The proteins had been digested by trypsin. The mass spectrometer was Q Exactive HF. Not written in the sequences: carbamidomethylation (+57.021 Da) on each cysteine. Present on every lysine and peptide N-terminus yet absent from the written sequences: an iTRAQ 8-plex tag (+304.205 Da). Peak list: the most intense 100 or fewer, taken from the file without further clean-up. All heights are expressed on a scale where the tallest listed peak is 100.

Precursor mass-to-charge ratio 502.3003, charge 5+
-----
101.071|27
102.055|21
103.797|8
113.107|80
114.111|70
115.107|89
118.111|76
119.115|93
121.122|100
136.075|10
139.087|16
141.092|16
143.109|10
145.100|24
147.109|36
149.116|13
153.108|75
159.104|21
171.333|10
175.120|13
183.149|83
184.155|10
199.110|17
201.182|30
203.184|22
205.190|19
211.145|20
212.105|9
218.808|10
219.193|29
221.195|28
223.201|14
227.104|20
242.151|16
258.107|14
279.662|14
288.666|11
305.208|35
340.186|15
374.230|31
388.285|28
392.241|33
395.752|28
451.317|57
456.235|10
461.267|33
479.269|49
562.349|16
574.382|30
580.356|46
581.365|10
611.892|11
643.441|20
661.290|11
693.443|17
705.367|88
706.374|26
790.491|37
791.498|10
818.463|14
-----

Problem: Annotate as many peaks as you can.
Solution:
- y1 +K, 451.317
- y2 +E, 580.356
- y3 +L, 693.443
- y4 +P, 790.491
- y4(2+), 395.752
- y5(2+) +K, 611.892
- b1 +S, 392.241
- b2 +S, 479.269
- b4 +PE, 705.367
- b5 +I, 818.463
- y2-H2O, 562.349
- b2-H2O, 461.267
- int. PEI, 340.186
- int. PIK, 643.441
- Q immonium, 101.071
- E immonium, 102.055
- intact tag, 305.208
- reporter, 113.107
- reporter, 114.111
- reporter, 115.107
- reporter, 118.111
- reporter, 119.115
- reporter, 121.122
- y2 M+1, 581.365
- b4 M+1, 706.374
- y4 M+1, 791.498

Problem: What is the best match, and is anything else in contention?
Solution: SSPEIQEPIKPLEK, 0.99

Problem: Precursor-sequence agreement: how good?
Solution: That is an error of -4.9 ppm, since the calculated m/z is 502.3028.